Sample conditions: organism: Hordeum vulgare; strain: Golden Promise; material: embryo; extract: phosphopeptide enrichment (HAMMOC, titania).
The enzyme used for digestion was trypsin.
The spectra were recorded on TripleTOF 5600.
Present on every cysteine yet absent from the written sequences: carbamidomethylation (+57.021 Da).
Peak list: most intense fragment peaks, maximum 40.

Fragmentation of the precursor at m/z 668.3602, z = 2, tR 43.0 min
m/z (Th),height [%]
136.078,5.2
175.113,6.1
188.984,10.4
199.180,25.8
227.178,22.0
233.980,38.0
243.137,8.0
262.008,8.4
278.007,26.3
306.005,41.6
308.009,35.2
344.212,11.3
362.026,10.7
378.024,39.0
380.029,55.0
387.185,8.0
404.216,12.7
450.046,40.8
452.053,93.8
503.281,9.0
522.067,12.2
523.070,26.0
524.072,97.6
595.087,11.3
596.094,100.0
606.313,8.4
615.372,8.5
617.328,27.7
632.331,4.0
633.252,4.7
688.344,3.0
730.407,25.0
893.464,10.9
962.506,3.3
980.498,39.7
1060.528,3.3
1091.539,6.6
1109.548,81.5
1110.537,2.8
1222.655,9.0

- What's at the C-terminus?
  Residue: lysine (K).

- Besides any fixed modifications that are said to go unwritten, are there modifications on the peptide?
  None to report.

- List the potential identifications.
  ILESYLNVQEK (0.99)

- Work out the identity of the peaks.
  - y9, 1109.548
- y8, 980.498
- y5, 617.328
- a2, 199.180
- y6, 730.407
- b2, 227.178
- y3, 404.216
- y7, 893.464
- y4, 503.281
- y10, 1222.655
- b5, 606.313
- y3-NH3, 387.185
- y9-H2O, 1091.539
- immonium Y, 136.078
- y8-H2O, 962.506

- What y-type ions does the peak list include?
  y3, y4, y5, y6, y7, y8, y9 and y10.

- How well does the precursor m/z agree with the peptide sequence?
  By calculation the m/z is 668.3614, which means an error of -1.7 ppm.

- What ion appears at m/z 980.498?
  m/z 980.498 is identified as y8, representing the last 8 residues (SYLNVQEK), charge 1+.